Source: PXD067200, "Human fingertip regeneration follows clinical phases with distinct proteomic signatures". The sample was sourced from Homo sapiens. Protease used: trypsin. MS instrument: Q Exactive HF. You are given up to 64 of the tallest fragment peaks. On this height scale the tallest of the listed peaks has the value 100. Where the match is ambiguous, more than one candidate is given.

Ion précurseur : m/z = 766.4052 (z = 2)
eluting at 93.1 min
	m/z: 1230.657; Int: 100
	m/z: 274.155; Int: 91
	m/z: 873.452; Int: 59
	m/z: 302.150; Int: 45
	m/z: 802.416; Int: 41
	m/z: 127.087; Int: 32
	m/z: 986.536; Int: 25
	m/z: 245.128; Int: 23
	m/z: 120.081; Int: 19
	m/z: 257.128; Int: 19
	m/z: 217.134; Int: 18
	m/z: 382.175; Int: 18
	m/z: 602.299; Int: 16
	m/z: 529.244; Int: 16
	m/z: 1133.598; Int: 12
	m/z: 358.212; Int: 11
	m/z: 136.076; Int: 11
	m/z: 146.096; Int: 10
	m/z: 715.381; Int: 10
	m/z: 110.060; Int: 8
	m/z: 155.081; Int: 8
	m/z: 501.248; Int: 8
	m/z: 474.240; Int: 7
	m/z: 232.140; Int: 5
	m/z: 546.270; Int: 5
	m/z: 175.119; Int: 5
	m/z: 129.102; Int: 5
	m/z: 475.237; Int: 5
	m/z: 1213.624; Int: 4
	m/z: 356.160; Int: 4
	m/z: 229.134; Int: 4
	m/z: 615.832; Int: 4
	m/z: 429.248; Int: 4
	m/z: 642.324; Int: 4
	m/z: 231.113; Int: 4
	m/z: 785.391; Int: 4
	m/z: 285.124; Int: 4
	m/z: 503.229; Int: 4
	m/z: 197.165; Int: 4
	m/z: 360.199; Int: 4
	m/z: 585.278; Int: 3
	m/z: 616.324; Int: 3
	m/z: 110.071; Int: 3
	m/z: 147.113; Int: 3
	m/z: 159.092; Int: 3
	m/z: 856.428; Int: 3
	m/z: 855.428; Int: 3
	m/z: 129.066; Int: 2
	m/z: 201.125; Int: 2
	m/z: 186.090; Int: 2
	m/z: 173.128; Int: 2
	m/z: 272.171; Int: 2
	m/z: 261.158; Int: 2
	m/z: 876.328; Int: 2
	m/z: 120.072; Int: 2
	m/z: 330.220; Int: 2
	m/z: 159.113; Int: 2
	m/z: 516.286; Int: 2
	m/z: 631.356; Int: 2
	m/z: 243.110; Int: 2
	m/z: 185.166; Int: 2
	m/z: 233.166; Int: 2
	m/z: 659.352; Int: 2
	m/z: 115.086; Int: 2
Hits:
1. (+26)-QFPFLASIQNQGR: 0.80
2. none of these: 0.20
Precursor neutral mass: 1530.796 Da
Marked peaks:
m/z 120.081: imm. F
m/z 127.087: a1
m/z 155.081: b1
m/z 173.128: int(SI-CO)
m/z 175.119: y1
m/z 201.125: int(SI)
m/z 217.134: int(FP-CO)
m/z 232.140: y2
m/z 233.166: int(FL-CO)
m/z 243.110: int(QN)
m/z 245.128: int(FP)
m/z 261.158: int(FL)
m/z 274.155: a2
m/z 285.124: b2-NH3
m/z 302.150: b2
m/z 358.212: int(PFL)
m/z 360.199: y3
m/z 382.175: b3-NH3
m/z 429.248: int(PFLA)
m/z 474.240: y4
m/z 529.244: b4-NH3
m/z 546.270: b4
m/z 585.278: y5-NH3
m/z 602.299: y5
m/z 615.832: y11(2+)
m/z 631.356: a5
m/z 642.324: b5-NH3
m/z 659.352: b5
m/z 715.381: y6
m/z 785.391: y7-NH3
m/z 802.416: y7
m/z 856.428: y8-NH3
m/z 873.452: y8
m/z 986.536: y9
m/z 1133.598: y10
m/z 1213.624: y11-NH3
m/z 1230.657: y11